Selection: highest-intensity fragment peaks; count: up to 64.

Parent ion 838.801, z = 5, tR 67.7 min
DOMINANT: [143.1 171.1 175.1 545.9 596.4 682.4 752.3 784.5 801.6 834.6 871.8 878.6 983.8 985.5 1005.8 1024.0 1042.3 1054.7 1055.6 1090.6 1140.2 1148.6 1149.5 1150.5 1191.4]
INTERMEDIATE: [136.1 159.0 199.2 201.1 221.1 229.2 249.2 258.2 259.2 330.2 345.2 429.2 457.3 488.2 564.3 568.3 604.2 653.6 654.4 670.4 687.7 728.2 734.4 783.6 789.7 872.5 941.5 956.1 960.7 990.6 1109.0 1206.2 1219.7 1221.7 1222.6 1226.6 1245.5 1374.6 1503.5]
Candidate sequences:
* VASGEAGGITQHIGAYHVETENGMITFLDTPGHAAFTSM[Oxidation]R: 90%
Chemical formula: C181H277N51O60S2
Monoisotopic mass: 4188.9633 Da
Explained intensity: 28%
Cleavages seen: 9 of 39
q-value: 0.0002
Order not fixed by the main ion series: V1-A2, G4-E21, N22-G23, M24-I25, T26-D29, P31-A34, A35-M39
Fragment matches: 175.1 (y1), 728.2 (y6), 1090.6 (y10), 1191.4 (y11), 596.4 (y11(2+)), 834.6 (y15(2+)), 171.1 (b2), 258.2 (b3), 1054.7 (b21(2+)), 1140.2 (b23(2+)), 143.1 (a2), 1221.7 (b13 or y22(2+)), 136.1 (Imm-Y)

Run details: Digested with trypsin. The peptide ions were fragmented by HCD; the mass spectrometer was Orbitrap Fusion. The fragment scans are low resolution (about ±0.5 m/z).